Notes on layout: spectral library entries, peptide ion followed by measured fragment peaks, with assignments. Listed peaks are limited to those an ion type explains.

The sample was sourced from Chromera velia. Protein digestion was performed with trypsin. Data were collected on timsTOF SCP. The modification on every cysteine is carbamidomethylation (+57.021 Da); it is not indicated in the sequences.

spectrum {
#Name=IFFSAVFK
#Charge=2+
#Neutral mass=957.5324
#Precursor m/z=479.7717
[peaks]
233.163 | 536 = a2 / 261.158 | 331 = b2 / 294.179 | 891 = y2 / 306.143 | 446 = internal FSA
393.250 | 355 = y3 / 464.286 | 512 = y4 / 551.320 | 369 = y5 / 647.348 | 129 = b6-H2O
698.392 | 999 = y6 / 845.461 | 922 = y7
}
Est. probability: 99%